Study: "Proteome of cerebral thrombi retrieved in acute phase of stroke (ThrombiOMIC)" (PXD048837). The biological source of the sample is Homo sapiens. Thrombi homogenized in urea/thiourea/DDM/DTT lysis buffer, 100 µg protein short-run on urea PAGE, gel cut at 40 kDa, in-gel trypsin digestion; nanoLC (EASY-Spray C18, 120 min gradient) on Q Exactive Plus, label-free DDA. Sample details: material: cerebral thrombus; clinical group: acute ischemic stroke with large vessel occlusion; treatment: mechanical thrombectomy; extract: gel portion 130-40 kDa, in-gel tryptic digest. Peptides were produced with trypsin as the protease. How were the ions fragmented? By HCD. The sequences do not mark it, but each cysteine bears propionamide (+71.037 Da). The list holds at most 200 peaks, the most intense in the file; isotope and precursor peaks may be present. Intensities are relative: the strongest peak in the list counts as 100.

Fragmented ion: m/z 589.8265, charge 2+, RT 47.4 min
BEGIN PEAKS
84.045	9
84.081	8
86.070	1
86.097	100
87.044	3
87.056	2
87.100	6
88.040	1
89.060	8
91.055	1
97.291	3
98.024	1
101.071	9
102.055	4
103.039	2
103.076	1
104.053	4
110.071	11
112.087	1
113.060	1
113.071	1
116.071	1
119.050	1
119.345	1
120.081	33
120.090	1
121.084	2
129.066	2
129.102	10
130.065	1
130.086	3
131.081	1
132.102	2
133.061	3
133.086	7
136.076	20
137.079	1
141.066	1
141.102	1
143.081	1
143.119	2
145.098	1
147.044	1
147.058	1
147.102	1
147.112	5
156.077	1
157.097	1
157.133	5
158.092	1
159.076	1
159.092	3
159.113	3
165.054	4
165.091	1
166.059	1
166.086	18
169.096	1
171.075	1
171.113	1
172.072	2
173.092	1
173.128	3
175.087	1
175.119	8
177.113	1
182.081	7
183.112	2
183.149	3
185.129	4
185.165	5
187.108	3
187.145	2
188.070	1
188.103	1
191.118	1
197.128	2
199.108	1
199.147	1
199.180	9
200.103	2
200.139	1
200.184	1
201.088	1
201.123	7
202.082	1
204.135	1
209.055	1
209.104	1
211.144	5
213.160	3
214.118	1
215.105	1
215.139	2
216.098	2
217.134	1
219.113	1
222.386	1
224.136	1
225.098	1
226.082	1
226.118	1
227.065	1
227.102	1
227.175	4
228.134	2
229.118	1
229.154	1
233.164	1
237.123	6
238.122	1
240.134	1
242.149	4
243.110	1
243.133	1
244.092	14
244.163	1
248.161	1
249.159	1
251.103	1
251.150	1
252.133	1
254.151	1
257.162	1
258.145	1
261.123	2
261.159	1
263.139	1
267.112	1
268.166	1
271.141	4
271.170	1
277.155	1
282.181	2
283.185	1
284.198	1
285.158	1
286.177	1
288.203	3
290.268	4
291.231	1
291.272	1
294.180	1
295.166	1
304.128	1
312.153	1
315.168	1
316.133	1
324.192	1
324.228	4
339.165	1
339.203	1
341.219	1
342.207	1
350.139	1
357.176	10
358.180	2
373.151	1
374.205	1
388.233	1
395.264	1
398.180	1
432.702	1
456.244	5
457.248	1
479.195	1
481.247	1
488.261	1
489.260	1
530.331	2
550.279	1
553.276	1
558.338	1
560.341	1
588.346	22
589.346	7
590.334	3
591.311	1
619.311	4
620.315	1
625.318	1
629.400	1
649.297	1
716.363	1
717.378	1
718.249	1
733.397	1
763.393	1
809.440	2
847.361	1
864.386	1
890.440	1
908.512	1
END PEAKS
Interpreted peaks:
y1 166.086
y2 237.123
y5 560.341
b2 244.092
b3 357.176
b4 456.244
b5 619.311
b6 716.363
y2-18 219.113
b2-18 226.082
b2-17 227.065
b3-18 339.165
a1 88.040
a2 216.098
a5 591.311
internal LA-28 157.133
internal PL-28 183.149
internal LA 185.129
internal LV-28 185.165
internal LL-28 199.180
internal PL 211.144
internal LV 213.160
internal LL 227.175
internal QL 242.149
internal YP 261.123
internal VY 263.139
internal PLL 324.228
internal QLV 341.219
internal YPL 374.205
internal PLLA 395.264
immonium Q-17 84.045
immonium L/I 86.097
immonium Q 101.071
immonium F 120.081
immonium Y 136.076
immonium L/I 13C 87.100
immonium F 13C 121.084
immonium Y 13C 137.079
internal LL-28 13C 200.184
b3 13C 358.180
b4 13C 457.248
b5 13C 620.315
Peptide call: DQLVYPLLAF
Estimated confidence: firm, 99%
Modified residues: none | Molecular formula: C58H87N11O15 | Calculated mass: 1177.6383 Da | Error: +0.1 ppm | Protein's organism: Homo sapiens | Precursor neutral mass: 1177.638 Da | Specificity: one end was not made by the enzyme